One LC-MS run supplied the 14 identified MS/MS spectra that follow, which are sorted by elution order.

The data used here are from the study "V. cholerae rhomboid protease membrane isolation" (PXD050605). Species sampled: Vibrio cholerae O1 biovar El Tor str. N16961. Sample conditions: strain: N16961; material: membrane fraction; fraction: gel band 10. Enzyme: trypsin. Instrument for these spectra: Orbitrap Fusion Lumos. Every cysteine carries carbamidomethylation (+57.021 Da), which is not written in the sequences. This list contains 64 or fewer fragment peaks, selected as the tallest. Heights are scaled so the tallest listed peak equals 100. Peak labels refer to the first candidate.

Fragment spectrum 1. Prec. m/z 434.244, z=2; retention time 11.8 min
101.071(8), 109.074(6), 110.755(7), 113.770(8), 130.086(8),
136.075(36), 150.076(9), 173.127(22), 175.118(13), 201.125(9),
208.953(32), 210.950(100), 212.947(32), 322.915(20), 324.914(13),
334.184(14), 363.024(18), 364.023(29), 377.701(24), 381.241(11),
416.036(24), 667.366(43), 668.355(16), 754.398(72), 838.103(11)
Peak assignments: 175.12 is y(1)+ +R, 667.37 is y(6)+, 334.18 is y(6)++, 754.40 is y(7)+ +S, 377.70 is y(7)++, 201.13 is b(2)+ +IS, 173.13 is a(2)+
Interpretation: ISGANLHR
Est. probability: 90%
Modifications: none

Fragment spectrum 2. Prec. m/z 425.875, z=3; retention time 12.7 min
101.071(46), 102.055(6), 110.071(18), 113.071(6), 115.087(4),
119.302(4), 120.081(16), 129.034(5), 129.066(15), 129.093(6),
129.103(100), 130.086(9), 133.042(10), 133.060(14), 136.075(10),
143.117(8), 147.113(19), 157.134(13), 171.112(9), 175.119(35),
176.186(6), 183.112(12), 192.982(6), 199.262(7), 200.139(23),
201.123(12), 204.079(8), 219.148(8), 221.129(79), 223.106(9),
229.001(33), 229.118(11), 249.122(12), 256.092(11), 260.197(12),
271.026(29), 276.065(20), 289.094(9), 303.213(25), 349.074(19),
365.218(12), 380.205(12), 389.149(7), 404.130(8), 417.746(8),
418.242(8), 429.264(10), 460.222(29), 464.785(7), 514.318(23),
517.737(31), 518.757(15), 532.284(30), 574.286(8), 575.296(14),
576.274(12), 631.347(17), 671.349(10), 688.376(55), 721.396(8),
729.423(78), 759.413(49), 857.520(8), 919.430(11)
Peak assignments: 147.11 is y(1)+ +K, 303.21 is y(2)+ +R, 418.24 is y(3)+ +D, 532.28 is y(4)+ +N, 631.35 is y(5)+ +V, 688.38 is y(6)+ +G, 759.41 is y(7)+ +A, 380.21 is y(7)++, 919.43 is y(8)+ +C, 460.22 is y(8)++, 517.74 is y(9)++ +D, 574.29 is y(10)++ +L, 129.07 is b(2)+ +GA, 129.10 is y(1)-H2O+, 130.09 is y(1)-NH3+, 671.35 is y(6)-NH3+, 101.07 is a(2)+, 289.09 is internal CAG, 389.15 is internal LDC, 133.04 is C(cam) immonium
Interpretation: GALDCAGVNDRK
Est. probability: 99%
Modifications: only the fixed ones

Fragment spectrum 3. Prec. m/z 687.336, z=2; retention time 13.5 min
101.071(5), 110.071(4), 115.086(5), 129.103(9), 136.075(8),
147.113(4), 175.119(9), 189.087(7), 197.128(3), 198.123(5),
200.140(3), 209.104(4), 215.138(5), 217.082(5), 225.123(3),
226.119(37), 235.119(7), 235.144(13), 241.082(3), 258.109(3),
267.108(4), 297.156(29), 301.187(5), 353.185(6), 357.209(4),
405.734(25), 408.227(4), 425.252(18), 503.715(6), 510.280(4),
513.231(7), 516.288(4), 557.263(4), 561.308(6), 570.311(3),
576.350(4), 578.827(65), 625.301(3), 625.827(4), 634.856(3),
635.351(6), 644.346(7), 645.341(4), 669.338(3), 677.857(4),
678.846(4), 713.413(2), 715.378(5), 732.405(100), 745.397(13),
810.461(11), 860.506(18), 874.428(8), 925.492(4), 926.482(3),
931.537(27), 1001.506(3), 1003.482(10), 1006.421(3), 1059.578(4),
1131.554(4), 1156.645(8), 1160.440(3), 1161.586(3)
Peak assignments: 175.12 is y(1)+ +R, 516.29 is y(4)+ +QNV, 644.35 is y(6)+ +GA, 745.40 is y(7)+ +T, 874.43 is y(8)+ +E, 1003.48 is y(9)+ +E, 1131.55 is y(10)+ +Q, 557.26 is y(10)-H2O++, 225.12 is b(2)-H2O+, 353.19 is b(3)-H2O+, 215.14 is a(2)+, 101.07 is Q immonium
Interpretation: ELQEETGAQNVR
Est. probability: 90%
Modifications: none
Looks chimeric with: SEPQAKPPTVYR, 2+, precursor 686.87. Ions: 217.08 is b(2)+, 513.23 is b(5)+, 635.35 is y(5)+, 732.41 is y(6)+, 931.54 is y(8)+, 1156.65 is y(10)+

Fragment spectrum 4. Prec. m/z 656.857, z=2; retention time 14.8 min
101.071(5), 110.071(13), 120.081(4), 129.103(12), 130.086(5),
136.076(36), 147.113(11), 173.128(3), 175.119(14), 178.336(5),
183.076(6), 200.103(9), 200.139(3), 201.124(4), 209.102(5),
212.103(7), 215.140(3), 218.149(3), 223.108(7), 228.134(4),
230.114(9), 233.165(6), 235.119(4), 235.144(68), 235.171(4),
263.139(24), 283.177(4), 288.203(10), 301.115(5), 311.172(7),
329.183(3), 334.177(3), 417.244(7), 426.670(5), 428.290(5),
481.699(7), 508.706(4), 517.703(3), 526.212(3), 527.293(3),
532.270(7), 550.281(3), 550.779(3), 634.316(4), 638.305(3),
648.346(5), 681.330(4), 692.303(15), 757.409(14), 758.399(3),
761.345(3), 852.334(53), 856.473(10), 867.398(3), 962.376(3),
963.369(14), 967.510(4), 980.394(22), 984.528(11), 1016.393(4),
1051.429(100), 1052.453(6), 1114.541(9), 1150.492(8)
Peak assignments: 147.11 is y(1)+ +K, 218.15 is y(2)+ +A, 527.29 is y(5)+ +THA, 757.41 is y(7)+ +VM, 856.47 is y(8)+ +V, 984.53 is y(9)+ +Q, 230.11 is b(3)+ +GAT, 329.18 is b(4)+ +V, 129.10 is y(1)-H2O+, 130.09 is y(1)-NH3+, 200.14 is y(2)-H2O+, 201.12 is y(2)-NH3+, 967.51 is y(9)-NH3+, 212.10 is b(3)-H2O+, 311.17 is b(4)-H2O+, 101.07 is a(2)+, 648.35 is prec-NH3++, 110.07 is H immonium
Interpretation: GATVQVVMTHAAK
Est. probability: 99%
Modifications: none
Looks chimeric with: YVAQCCDELR, 2+, precursor 657.28. Ions: 175.12 is y(1)+, 263.14 is b(2)+, 288.20 is y(2)+, 334.18 is b(3)+, 417.24 is y(3)+, 532.27 is y(4)+, 692.30 is y(5)+, 852.33 is y(6)+, 980.39 is y(7)+, 1051.43 is y(8)+, 1150.49 is y(9)+

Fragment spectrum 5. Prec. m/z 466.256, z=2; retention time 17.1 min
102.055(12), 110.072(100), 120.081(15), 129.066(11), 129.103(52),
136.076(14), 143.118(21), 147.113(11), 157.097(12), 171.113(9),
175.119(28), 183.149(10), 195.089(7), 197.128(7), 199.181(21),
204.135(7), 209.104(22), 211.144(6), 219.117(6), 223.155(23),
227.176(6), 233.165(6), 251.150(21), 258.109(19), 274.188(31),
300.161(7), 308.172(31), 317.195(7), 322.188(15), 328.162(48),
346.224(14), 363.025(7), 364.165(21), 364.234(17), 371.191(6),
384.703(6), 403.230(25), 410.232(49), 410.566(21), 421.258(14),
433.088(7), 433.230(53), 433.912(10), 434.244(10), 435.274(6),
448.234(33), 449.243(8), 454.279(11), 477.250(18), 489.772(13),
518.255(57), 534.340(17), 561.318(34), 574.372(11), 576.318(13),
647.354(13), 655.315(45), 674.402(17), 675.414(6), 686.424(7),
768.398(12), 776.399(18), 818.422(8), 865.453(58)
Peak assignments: 175.12 is y(1)+ +R, 317.20 is y(3)+ +AA, 448.23 is y(4)+ +M, 561.32 is y(5)+ +I, 674.40 is y(6)+ +L, 129.07 is b(2)+ +AG, 258.11 is b(3)+ +E, 371.19 is b(4)+ +L, 102.06 is E immonium
Interpretation: AGELIMAAR
Est. probability: 90%
Modifications: none
Looks chimeric with: VAHIIPLHDEVR, 3+, precursor 466.93. Ions: 171.11 is b(2)+, 274.19 is y(2)+, 308.17 is b(3)+, 403.23 is y(3)+, 421.26 is b(4)+, 518.26 is y(4)+, 534.34 is b(5)+, 655.32 is y(5)+, 768.40 is y(6)+, 865.45 is y(7)+

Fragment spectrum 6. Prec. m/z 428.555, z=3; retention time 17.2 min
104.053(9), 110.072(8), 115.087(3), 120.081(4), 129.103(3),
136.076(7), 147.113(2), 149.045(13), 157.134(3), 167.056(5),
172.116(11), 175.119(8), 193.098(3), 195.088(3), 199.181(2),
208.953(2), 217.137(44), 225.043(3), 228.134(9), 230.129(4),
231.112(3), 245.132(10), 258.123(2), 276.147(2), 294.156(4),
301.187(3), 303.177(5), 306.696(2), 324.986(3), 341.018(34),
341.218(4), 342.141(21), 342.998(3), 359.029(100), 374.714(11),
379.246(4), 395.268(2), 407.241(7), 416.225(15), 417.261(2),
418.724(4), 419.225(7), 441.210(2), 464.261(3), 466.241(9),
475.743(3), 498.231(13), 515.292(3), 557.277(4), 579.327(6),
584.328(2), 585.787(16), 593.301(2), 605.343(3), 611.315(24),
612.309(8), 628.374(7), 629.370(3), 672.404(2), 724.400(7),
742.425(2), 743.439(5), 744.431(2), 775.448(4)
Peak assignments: 175.12 is y(1)+ +R, 374.71 is y(6)++, 475.74 is y(8)++ +SD, 557.28 is y(9)++ +Y, 585.79 is y(10)++ +G, 584.33 is y(5)-NH3+, 120.08 is F immonium, 136.08 is Y immonium
Interpretation: IGYSDFGVNRR
Est. probability: 90%
Modifications: none

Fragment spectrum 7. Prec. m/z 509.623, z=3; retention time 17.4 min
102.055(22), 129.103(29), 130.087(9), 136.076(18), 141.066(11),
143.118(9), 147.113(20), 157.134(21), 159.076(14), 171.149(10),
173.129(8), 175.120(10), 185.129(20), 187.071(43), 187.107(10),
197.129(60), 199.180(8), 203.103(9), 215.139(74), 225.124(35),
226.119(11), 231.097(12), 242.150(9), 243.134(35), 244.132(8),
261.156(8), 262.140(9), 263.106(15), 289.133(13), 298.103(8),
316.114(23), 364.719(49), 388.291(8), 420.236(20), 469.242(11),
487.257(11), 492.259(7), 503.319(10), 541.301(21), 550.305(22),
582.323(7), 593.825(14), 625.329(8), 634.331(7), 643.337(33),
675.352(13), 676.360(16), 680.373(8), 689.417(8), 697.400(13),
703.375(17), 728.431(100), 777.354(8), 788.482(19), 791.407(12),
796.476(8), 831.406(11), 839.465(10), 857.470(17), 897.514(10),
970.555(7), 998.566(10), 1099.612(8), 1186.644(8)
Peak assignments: 147.11 is y(1)+ +K, 261.16 is y(2)+ +N, 697.40 is y(6)+, 796.48 is y(7)+ +V, 897.51 is y(8)+ +T, 998.57 is y(9)+ +T, 1099.61 is y(10)+ +T, 550.31 is y(10)++, 1186.64 is y(11)+ +S, 593.83 is y(11)++, 185.13 is b(2)+ +LA, 242.15 is b(3)+ +G, 129.10 is y(1)-H2O+, 130.09 is y(1)-NH3+, 244.13 is y(2)-NH3+, 680.37 is y(6)-NH3+, 541.30 is y(10)-H2O++, 157.13 is a(2)+
Interpretation: LAGVSTTTVSHVINK
Est. probability: 99%
Modifications: none

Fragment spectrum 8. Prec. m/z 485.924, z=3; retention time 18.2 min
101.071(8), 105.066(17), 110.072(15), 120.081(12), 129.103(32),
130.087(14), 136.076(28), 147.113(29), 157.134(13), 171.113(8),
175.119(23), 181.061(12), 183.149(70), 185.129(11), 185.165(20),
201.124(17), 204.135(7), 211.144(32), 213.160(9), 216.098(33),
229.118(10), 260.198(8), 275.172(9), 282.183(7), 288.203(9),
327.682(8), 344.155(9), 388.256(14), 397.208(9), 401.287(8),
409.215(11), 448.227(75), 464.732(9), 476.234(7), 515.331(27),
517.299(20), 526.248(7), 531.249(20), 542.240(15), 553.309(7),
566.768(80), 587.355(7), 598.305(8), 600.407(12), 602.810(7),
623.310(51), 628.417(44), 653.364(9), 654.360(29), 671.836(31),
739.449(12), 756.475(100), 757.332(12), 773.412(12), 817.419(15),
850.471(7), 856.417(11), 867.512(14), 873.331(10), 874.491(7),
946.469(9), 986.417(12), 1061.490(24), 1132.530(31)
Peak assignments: 147.11 is y(1)+ +K, 260.20 is y(2)+ +L, 388.26 is y(3)+ +Q, 517.30 is y(4)+ +E, 654.36 is y(5)+ +H, 327.68 is y(5)++, 817.42 is y(6)+ +Y, 409.22 is y(6)++, 946.47 is y(7)+ +E, 1061.49 is y(8)+ +D, 531.25 is y(8)++, 1132.53 is y(9)+ +A, 566.77 is y(9)++, 623.31 is y(10)++ +L, 671.84 is y(11)++ +P, 448.23 is y(11)+++, 211.14 is b(2)+ +LP, 129.10 is y(1)-H2O+, 130.09 is y(1)-NH3+, 464.73 is y(7)-H2O++, 183.15 is a(2)+, 157.13 is internal LA-CO, 185.13 is internal LA, 282.18 is internal PLA, 397.21 is internal PLAD, 526.25 is internal PLADE, 101.07 is Q immonium, 110.07 is H immonium, 136.08 is Y immonium
Interpretation: LPLADEYHEQLK
Est. probability: 90%
Modifications: none
Looks chimeric with: SQQLNLLR, 2+, precursor 486.29. Ions: 175.12 is y(1)+, 216.10 is b(2)+, 288.20 is y(2)+, 344.16 is b(3)+, 401.29 is y(3)+, 515.33 is y(4)+, 628.42 is y(5)+, 756.48 is y(6)+

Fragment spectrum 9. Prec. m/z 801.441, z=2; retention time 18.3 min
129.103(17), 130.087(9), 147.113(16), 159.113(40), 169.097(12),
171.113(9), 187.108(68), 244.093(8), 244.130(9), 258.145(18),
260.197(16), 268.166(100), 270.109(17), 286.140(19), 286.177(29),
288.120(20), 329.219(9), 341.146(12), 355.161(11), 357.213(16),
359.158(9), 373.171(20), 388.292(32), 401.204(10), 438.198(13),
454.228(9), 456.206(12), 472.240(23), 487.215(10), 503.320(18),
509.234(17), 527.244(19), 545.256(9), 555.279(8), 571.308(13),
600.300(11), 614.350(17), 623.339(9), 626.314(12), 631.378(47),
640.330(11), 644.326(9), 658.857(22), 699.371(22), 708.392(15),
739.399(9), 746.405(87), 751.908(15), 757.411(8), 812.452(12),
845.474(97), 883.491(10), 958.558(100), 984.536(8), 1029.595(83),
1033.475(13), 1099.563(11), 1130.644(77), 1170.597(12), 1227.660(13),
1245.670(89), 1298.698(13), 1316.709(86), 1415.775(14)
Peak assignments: 147.11 is y(1)+ +K, 260.20 is y(2)+ +L, 388.29 is y(3)+ +K, 503.32 is y(4)+ +D, 631.38 is y(5)+ +Q, 746.41 is y(6)+ +D, 845.47 is y(7)+ +V, 958.56 is y(8)+ +L, 1029.60 is y(9)+ +A, 1130.64 is y(10)+ +T, 1245.67 is y(11)+ +D, 623.34 is y(11)++, 1316.71 is y(12)+ +A, 658.86 is y(12)++, 1415.78 is y(13)+ +V, 708.39 is y(13)++, 751.91 is y(14)++ +S, 187.11 is b(2)+ +VS, 286.18 is b(3)+ +V, 357.21 is b(4)+ +A, 472.24 is b(5)+ +D, 644.33 is b(7)+ +TA, 757.41 is b(8)+ +L, 1099.56 is b(11)+ +VDQ, 129.10 is y(1)-H2O+, 130.09 is y(1)-NH3+, 614.35 is y(5)-NH3+, 1227.66 is y(11)-H2O+, 1298.70 is y(12)-H2O+, 169.10 is b(2)-H2O+, 268.17 is b(3)-H2O+, 454.23 is b(5)-H2O+, 555.28 is b(6)-H2O+, 626.31 is b(7)-H2O+, 739.40 is b(8)-H2O+, 159.11 is a(2)+, 329.22 is a(4)+, 171.11 is internal VA, 244.09 is internal DQ, 244.13 is internal DK, 258.15 is internal SVA, 270.11 is internal ADT-H2O, 286.14 is internal VAD, 288.12 is internal ADT, 359.16 is internal ADTA, 373.17 is internal SVAD, 401.20 is internal DTAL, 487.22 is internal DQDK
Interpretation: VSVADTALVDQDKLK
Est. probability: 99%
Modifications: none

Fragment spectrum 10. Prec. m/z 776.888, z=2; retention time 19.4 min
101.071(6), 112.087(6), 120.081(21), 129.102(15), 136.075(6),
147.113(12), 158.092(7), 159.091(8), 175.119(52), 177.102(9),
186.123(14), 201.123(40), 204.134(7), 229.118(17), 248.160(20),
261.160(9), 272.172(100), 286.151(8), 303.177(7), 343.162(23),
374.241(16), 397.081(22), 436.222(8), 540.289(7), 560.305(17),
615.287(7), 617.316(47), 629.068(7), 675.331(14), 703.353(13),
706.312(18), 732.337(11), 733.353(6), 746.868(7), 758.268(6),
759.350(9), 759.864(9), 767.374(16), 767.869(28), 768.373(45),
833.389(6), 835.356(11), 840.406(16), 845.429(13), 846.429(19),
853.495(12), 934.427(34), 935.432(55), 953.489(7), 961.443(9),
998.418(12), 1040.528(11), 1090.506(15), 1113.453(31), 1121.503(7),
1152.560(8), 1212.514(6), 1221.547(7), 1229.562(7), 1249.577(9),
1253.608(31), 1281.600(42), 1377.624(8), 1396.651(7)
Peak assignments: 175.12 is y(1)+ +R, 272.17 is y(2)+ +P, 833.39 is b(8)+, 1152.56 is b(10)+ +YR, 1281.60 is b(11)+ +E, 158.09 is y(1)-NH3+, 540.29 is y(4)-NH3+, 703.35 is y(5)-NH3+, 840.41 is y(6)-NH3+, 953.49 is y(7)-NH3+, 1040.53 is y(8)-NH3+, 177.10 is a(2)+, 1253.61 is a(11)+, 768.37 is prec-NH3++, 112.09 is R-NH3 immonium, 120.08 is F immonium, 136.08 is Y immonium
Interpretation: GFGSFSLHYREPR
Est. probability: 90%
Modifications: none
Looks chimeric with: DINVDYCDGEGLGK, 2+, precursor 777.84. Ions: 147.11 is y(1)+, 204.13 is y(2)+, 229.12 is b(2)+, 343.16 is b(3)+, 374.24 is y(4)+, 560.31 is y(6)+, 675.33 is y(7)+, 835.36 is y(8)+, 1113.45 is y(10)+, 1212.51 is y(11)+

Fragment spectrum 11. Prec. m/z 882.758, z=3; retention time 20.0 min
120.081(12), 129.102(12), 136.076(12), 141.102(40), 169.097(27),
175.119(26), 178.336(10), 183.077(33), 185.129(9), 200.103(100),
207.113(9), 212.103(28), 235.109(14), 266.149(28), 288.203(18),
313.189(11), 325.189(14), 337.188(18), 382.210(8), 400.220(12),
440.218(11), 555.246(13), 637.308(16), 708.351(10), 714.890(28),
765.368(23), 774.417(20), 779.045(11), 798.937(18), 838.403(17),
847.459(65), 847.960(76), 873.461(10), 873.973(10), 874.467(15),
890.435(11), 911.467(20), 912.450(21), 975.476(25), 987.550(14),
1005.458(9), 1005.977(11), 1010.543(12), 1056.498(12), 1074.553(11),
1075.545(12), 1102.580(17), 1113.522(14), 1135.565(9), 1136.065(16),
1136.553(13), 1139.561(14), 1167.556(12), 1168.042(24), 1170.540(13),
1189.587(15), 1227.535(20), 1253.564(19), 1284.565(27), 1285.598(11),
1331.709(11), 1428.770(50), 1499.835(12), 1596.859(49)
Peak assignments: 175.12 is y(1)+ +R, 288.20 is y(2)+ +L, 838.40 is y(7)+, 975.48 is y(8)+ +H, 1074.55 is y(9)+ +V, 890.44 is y(15)++, 1005.46 is y(17)++ +DD, 1167.56 is y(20)++ +PNL, 200.10 is b(2)+ +AQ, 313.19 is b(3)+ +L, 774.42 is y(7)-CH4SO+, 1010.54 is y(9)-CH4SO+, 183.08 is b(2)-NH3+, 1170.54 is b(11)-H2O+, 1056.50 is b(19)-H2O++, 325.19 is internal LPN, 440.22 is internal PNLD, 555.25 is internal PNLDD, 136.08 is Y immonium
Interpretation: AQLPNLDDSAYQQQVHSSM(+15.99)TQLR
Est. probability: 90%
Modifications: oxidation on M19
Looks chimeric with: APPAPTKDQELLSEIR, 2+, precursor 882.98. Ions: 169.10 is b(2)+, 266.15 is b(3)+, 337.19 is b(4)+, 987.55 is y(8)+, 1102.58 is y(9)+, 1428.77 is y(12)+, 1596.86 is y(14)+

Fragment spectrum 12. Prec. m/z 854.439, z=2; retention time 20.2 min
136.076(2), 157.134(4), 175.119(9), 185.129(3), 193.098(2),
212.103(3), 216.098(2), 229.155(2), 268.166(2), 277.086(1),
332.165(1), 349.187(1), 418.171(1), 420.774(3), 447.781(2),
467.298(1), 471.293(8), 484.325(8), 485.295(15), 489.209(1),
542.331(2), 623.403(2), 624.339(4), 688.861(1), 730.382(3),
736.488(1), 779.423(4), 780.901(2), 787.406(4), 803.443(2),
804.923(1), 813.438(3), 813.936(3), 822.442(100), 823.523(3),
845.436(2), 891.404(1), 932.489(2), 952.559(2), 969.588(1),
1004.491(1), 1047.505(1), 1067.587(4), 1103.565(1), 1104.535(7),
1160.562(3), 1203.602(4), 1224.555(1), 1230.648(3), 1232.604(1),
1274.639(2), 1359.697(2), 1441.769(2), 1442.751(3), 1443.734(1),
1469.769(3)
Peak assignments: 175.12 is y(1)+ +R, 484.33 is y(4)+ +PVL, 420.77 is y(7)++ +SLR, 969.59 is y(8)+ +E, 485.30 is y(8)++, 624.34 is y(10)++ +YD, 688.86 is y(11)++ +E, 185.13 is b(2)+ +AL, 332.17 is b(3)+ +M(+15.99), 1224.56 is b(10)+, 467.30 is y(4)-NH3+, 623.40 is y(5)-NH3+, 736.49 is y(6)-NH3+, 823.52 is y(7)-NH3+, 952.56 is y(8)-NH3+, 1067.59 is y(9)-NH3+, 1230.65 is y(10)-NH3+, 1359.70 is y(11)-NH3+, 268.17 is b(3)-CH4SO+, 1160.56 is b(10)-CH4SO+, 1469.77 is b(13)-CH4SO+, 157.13 is a(2)+, 822.44 is prec-CH4SO++, 845.44 is prec-H2O++, 136.08 is Y immonium
Interpretation: ALM(+15.99)EYDESLRPVLR
Est. probability: 99%
Modifications: oxidation on M3
Looks chimeric with: GYNTAVGDEGGFAPNLK, 2+, precursor 855.41. Ions: 471.29 is y(4)+, 542.33 is y(5)+, 803.44 is y(8)+, 932.49 is y(9)+, 1047.51 is y(10)+, 1104.54 is y(11)+, 1203.60 is y(12)+, 1274.64 is y(13)+

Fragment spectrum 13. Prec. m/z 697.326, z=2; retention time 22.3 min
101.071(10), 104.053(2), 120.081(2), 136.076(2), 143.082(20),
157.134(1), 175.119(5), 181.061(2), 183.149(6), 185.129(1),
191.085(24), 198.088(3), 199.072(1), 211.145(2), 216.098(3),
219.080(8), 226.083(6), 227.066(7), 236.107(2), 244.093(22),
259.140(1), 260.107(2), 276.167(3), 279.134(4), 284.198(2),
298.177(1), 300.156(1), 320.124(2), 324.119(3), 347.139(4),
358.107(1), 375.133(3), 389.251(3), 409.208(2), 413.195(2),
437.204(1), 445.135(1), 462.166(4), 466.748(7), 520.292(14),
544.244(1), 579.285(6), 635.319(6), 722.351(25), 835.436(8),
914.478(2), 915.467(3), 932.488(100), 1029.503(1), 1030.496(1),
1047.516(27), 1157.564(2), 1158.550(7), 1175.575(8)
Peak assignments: 175.12 is y(1)+ +R, 276.17 is y(2)+ +T, 389.25 is y(3)+ +L, 520.29 is y(4)+ +M, 635.32 is y(5)+ +D, 722.35 is y(6)+ +S, 835.44 is y(7)+ +I, 932.49 is y(8)+ +P, 466.75 is y(8)++, 1047.52 is y(9)+ +D, 1175.58 is y(10)+ +Q, 219.08 is b(2)+ +SM, 347.14 is b(3)+ +Q, 462.17 is b(4)+ +D, 259.14 is y(2)-NH3+, 914.48 is y(8)-H2O+, 915.47 is y(8)-NH3+, 1029.50 is y(9)-H2O+, 1030.50 is y(9)-NH3+, 1157.56 is y(10)-H2O+, 1158.55 is y(10)-NH3+, 579.29 is y(10)-H2O++, 445.14 is b(4)-NH3+, 191.09 is a(2)+, 183.15 is internal PI-CO, 211.15 is internal PI, 216.10 is internal QD-CO, 244.09 is internal QD, 260.11 is internal MQ, 298.18 is internal PIS, 375.13 is internal MQD, 544.24 is internal PISDM, 101.07 is Q immonium, 104.05 is M immonium
Interpretation: SMQDPISDMLTR
Est. probability: 99%
Modifications: none

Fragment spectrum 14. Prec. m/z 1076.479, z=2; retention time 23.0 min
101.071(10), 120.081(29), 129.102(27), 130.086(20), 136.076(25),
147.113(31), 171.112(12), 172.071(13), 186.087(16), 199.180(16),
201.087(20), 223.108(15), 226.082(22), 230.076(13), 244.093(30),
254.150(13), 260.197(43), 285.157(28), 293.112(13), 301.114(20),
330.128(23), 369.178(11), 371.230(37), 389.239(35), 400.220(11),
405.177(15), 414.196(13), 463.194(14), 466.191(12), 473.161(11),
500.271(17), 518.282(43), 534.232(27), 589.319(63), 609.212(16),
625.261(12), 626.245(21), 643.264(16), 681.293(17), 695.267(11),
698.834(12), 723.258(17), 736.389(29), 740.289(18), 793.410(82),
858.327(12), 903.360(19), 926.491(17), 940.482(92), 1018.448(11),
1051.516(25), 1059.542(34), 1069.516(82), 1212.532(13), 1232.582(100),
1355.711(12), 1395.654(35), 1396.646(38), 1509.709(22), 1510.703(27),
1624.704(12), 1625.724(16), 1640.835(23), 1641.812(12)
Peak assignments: 147.11 is y(1)+ +K, 260.20 is y(2)+ +L, 389.24 is y(3)+ +E, 518.28 is y(4)+ +E, 589.32 is y(5)+ +A, 736.39 is y(6)+ +F, 793.41 is y(7)+ +G, 940.48 is y(8)+ +F, 1069.52 is y(9)+ +E, 1232.58 is y(10)+ +Y, 1395.65 is y(11)+ +Y, 1509.71 is y(12)+ +N, 1624.70 is y(13)+ +D, 171.11 is b(2)+ +LG, 285.16 is b(3)+ +N, 414.20 is b(4)+ +E, 643.26 is b(6)+ +ND, 129.10 is y(1)-H2O+, 130.09 is y(1)-NH3+, 371.23 is y(3)-H2O+, 500.27 is y(4)-H2O+, 1051.52 is y(9)-H2O+, 625.26 is b(6)-H2O+, 626.25 is b(6)-NH3+, 740.29 is b(7)-NH3+, 903.36 is b(8)-NH3+, 172.07 is internal GN, 201.09 is internal AE, 226.08 is internal NE-H2O, 230.08 is internal ND, 244.09 is internal NE, 293.11 is internal YE, 301.11 is internal GNE, 330.13 is internal AEE, 405.18 is internal GFAE, 473.16 is internal NEND, 120.08 is F immonium, 136.08 is Y immonium, 1396.65 is y(11)+ 13C, 1510.70 is y(12)+ 13C
Interpretation: LGNENDNYYEFGFAEELK
Est. probability: 99%
Modifications: none